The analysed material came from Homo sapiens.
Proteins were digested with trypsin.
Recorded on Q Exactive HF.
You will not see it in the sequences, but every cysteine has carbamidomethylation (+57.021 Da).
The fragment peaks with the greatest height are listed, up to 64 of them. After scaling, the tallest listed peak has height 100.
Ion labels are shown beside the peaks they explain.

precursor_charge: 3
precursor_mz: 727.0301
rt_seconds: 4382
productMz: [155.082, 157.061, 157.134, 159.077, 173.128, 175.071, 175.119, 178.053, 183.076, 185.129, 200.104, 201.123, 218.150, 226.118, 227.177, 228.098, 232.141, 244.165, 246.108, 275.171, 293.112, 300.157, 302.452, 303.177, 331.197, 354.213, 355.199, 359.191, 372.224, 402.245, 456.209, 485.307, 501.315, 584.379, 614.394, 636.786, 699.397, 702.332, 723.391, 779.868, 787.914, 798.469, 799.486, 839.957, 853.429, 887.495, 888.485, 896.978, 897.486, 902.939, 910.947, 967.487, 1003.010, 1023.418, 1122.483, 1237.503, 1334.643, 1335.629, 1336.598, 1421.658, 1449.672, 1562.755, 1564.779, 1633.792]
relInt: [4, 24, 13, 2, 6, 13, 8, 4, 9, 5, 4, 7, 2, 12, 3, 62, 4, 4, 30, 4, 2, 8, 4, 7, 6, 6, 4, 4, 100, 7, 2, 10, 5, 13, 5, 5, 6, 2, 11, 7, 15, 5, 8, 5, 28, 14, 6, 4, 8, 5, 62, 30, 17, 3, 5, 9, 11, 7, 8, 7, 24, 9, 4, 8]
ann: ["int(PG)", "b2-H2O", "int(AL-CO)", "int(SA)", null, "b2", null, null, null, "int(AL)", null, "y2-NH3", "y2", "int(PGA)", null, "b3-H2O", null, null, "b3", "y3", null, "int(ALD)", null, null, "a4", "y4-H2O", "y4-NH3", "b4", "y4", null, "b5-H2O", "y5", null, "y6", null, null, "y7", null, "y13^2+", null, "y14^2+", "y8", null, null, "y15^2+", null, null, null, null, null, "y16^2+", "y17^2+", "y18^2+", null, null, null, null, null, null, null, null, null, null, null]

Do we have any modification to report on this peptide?
Yes, the peptide carries deamidation on N14.

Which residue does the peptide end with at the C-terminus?
K (lysine).

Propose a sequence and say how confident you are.
#1 SSALDMENFRTEVN(+0.98)VLPGAK, probability 0.99

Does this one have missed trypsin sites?
It contains 1, located after R10.

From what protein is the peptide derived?
Inter-alpha-trypsin inhibitor heavy chain H2 (ITIH2, P19823), residues 157 to 176.

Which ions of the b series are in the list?
b2, b3 and b4.

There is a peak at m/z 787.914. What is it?
You are looking at y14^2+ at m/z 787.914, which corresponds to the last 14 residues (ENFRTEVNVLPGAK), charge 2+.